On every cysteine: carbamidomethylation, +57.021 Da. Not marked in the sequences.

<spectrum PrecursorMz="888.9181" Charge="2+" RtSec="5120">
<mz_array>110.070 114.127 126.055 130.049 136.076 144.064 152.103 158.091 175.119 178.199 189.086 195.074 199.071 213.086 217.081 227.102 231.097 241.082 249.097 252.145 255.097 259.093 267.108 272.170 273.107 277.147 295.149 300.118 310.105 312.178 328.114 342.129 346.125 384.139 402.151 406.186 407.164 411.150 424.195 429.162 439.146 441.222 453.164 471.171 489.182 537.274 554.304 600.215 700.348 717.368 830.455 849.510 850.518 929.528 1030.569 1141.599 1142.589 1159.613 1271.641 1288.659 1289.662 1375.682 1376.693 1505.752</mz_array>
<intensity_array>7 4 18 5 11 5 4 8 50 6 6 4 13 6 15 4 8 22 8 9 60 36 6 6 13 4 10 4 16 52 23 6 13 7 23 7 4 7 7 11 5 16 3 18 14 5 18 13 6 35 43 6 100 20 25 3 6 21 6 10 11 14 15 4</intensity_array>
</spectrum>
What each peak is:
m/z 175.119: y1
m/z 312.178: y2
m/z 441.222: y3
m/z 554.304: y4
m/z 717.368: y5
m/z 830.455: y6
m/z 929.528: y7
m/z 1030.569: y8
m/z 1159.613: y9
m/z 1288.659: y10
m/z 1375.682: y11
m/z 144.064: b1
m/z 273.107: b2
m/z 402.151: b3
m/z 489.182: b4
m/z 158.091: y1-17
m/z 295.149: y2-17
m/z 424.195: y3-17
m/z 537.274: y4-17
m/z 700.348: y5-17
m/z 1141.599: y9-18
m/z 1142.589: y9-17
m/z 1271.641: y10-17
m/z 255.097: b2-18
m/z 384.139: b3-18
m/z 471.171: b4-18
m/z 600.215: b5-18
m/z 189.086: internal ES-28
m/z 199.071: internal ES-18
m/z 213.086: internal ET-18
m/z 217.081: internal ES
m/z 231.097: internal ET
m/z 241.082: internal EE-18
m/z 249.097: internal EH-18
m/z 259.093: internal EE
m/z 267.108: internal EH
m/z 328.114: internal EES-18
m/z 346.125: internal EES
m/z 110.070: Imm-H
m/z 136.076: Imm-Y
m/z 1289.662: y10 13C
m/z 1376.693: y11 13C
Candidates: {"(ac)-TEESEETVLYIEHR": 0.99}
Modifications: acetylation on the N-terminus
Formula: C76H117N19O30
Precursor error: +0.2 ppm
Matched intensity: 75%
Bonds covered: 13 of 13
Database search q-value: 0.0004
Organism: Mus musculus
Observed mass: 1775.822 Da
Stretches of unproven order: none

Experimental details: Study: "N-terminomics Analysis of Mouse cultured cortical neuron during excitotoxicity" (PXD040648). Organism: Mus musculus. RIPA lysates, acetone precipitation, reduction/alkylation, light/heavy formaldehyde dimethylation, 1:1 mixing, trypsin digestion, polyglycerol-aldehyde negative selection of N-terminal peptides (TAILS), SDB-RPS desalting, fractionation, LC-MS/MS on LTQ-Orbitrap. Sample details: strain: C57BL/6; material: primary cortical neurons (embryonic, 7 days in vitro); medium: neurobasal medium with B27; extract: N-terminal peptide enrichment (TAILS); fraction: fraction 1. The peptides result from digestion with trypsin. MS instrument: LTQ Orbitrap | fragmentation: HCD.